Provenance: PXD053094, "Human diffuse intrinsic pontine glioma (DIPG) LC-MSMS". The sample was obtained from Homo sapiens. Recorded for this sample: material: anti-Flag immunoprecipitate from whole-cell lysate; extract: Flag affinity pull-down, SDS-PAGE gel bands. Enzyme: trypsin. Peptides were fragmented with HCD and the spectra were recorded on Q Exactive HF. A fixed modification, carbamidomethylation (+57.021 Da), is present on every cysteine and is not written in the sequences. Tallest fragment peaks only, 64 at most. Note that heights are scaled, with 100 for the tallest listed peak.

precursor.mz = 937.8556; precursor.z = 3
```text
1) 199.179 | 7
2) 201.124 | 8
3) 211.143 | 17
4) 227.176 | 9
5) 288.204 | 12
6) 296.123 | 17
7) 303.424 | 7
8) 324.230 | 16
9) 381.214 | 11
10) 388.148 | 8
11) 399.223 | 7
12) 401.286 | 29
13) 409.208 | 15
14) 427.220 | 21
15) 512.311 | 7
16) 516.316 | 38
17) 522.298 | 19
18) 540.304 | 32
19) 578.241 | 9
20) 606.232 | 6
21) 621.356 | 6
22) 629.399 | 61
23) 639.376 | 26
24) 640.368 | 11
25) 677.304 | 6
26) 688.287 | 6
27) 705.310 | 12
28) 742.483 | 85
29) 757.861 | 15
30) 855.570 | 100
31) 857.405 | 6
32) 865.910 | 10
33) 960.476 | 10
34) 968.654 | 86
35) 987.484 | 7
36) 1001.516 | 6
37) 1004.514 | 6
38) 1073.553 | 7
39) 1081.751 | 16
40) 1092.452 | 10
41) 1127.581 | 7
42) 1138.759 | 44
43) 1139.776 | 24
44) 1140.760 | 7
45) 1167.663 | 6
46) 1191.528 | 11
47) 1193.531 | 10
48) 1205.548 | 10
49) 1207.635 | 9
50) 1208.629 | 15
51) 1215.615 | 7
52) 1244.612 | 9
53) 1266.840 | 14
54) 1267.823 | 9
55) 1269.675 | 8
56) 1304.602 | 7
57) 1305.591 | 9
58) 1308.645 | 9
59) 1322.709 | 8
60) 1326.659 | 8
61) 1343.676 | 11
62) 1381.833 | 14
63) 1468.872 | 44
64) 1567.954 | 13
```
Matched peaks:
- y2 +IR, 288.204
- y3 +L, 401.286
- y4 +D, 516.316
- y5 +I, 629.399
- y6 +L, 742.483
- y7 +L, 855.570
- y8 +L, 968.654
- y9 +L, 1081.751
- y10 +G, 1138.759
- y12 +DQ, 1381.833
- y13 +S, 1468.872
- y14 +V, 1567.954
- b4, 427.220
- b5 +I, 540.304
- b6 +V, 639.376
- b9 +NTM(ox), 1001.516
- b11 +GW, 1244.612
- b12 +V, 1343.676
- b3-18, 296.123
- b4-18, 409.208
- b5-18, 522.298
- b6-18, 621.356
- b12-17, 1326.659
- a4, 399.223
- a5, 512.311
- LI-28 internal, 199.179
- PL internal, 211.143
- LI internal, 227.176
- PLI internal, 324.230
- SDQG internal, 388.148
Match: ESPLIVNTM(ox)GWVSDQGLLLLIDLIR
Posterior probability: 99%
Mods: oxidation on M9
Monoisotopic mass: 2810.5252 Da
Precursor mass error: +7.0 ppm
Matched intensity: 71%
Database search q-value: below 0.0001
Protein match: Polynucleotide 5'-hydroxyl-kinase NOL9 (NOL9, Q5SY16)
Position in protein: 400-424
Taxon: Homo sapiens
Observed mass: 2810.545 Da